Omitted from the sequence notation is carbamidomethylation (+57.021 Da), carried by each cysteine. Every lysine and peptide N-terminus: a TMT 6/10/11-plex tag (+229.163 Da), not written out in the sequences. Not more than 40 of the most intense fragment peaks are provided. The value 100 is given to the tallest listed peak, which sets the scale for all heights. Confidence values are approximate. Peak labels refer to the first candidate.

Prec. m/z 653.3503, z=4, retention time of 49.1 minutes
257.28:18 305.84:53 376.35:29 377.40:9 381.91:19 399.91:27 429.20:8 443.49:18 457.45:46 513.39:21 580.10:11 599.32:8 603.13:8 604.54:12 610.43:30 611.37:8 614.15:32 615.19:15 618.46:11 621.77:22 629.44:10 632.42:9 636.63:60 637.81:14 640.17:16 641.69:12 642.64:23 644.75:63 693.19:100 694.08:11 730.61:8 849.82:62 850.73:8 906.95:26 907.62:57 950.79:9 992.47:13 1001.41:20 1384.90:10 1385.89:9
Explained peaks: y1 (376.35), y2 (513.39), y2^2+ (257.28), y3 (610.43), y3^2+ (305.84), y5^2+ (399.91), y6^2+ (457.45), y9^2+ (614.15), b4 (641.69), b6^2+ (443.49), b9^2+ (580.10), b10^2+ (636.63), b11 (1384.90), b11^2+ (693.19), b14^2+ (849.82), b15^2+ (906.95), b16^2+ (950.79), b17^2+ (1001.41), b17-H2O^2+ or b17-NH3^2+ (992.47), y1 M+1 (377.40), y3 M+1 (611.37), b11 M+1 (1385.89)
Putative peptide: GTRPEDSSVLIPTDN[+0.9840]STPHK
Match confidence: probable
Elemental formula: C106[13C]8H186N28[15N]2O39
Theoretical neutral mass: 2609.3703 Da
Intensity explained: 66%
Bonds covered: 11 of 19
Order not shown by the fragments: G1-P4, E5-D6, S7-V9, P12-D14

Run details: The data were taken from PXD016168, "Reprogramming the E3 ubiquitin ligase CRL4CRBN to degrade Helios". The sample material stems from Homo sapiens. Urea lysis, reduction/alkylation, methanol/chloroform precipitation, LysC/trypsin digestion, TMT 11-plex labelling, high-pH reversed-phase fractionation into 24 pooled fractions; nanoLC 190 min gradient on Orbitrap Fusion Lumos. Sample details: run type: fraction series; strain: Jurkat; material: cells; health: T-cell acute lymphoblastic leukemia cell line; time: 4 hours; tmt channels: vehicle (DMSO) x3, ALV1 1 µM, ALV2 1 µM; fraction: 17. Enzyme: trypsin. The instrument in this experiment was Orbitrap Fusion Lumos; ions were fragmented by CID. MS2 resolution: low (0.5 m/z tolerance).